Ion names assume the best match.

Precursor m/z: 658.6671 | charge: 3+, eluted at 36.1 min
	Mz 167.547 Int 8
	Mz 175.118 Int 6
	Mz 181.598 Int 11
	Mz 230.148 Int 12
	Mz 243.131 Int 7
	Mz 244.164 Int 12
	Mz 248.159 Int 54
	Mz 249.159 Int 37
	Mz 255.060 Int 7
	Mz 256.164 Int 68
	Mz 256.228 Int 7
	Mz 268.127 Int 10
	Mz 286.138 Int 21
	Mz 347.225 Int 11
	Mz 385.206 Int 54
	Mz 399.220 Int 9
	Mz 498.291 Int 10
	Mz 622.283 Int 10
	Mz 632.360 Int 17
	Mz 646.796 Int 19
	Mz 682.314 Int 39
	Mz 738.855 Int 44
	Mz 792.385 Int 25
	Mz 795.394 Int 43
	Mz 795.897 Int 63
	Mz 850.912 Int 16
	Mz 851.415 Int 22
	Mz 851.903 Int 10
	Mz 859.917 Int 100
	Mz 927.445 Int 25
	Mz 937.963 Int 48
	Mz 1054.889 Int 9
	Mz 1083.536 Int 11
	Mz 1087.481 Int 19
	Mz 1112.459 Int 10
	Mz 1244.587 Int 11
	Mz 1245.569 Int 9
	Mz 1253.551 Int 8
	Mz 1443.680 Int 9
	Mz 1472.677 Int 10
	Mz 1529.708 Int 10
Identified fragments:
y2-H2O: 230.148
EL internal: 243.131
y2: 248.159
b2: 256.164
K(+27.99)E-H2O internal: 268.127
K(+27.99)E internal: 286.138
y3: 347.225
b3: 385.206
K(+27.99)EL internal: 399.220
b4: 498.291
y6: 632.360
y11^2+: 646.796
y12^2+: 682.314
y13^2+: 738.855
y7: 792.385
y14^2+: 795.394
y14^2+ isotope: 795.897
y15-H2O^2+: 850.912
y15-H2O^2+ isotope: 851.415
y15^2+: 859.917
y16^2+: 937.963
Candidate: VK(+27.99)ELLANRDDC(+57.02)PSTVTK, 0.90
Elemental formula: C82H140N24O30S | Share of listed intensity explained: 74% | Bond coverage: 10 of 16

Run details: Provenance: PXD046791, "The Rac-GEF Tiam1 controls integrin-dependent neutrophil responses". Species: Mus musculus. Recorded for this sample: material: neutrophils; treatment: fMLP; bait GST-Rac1-G15A; extract: GST-Rac1-G15A pull-down, high-pH reversed-phase fractions. The protein sample was treated with trypsin for digestion. The measurements used Orbitrap Fusion Lumos as the mass spectrometer and HCD for fragmentation.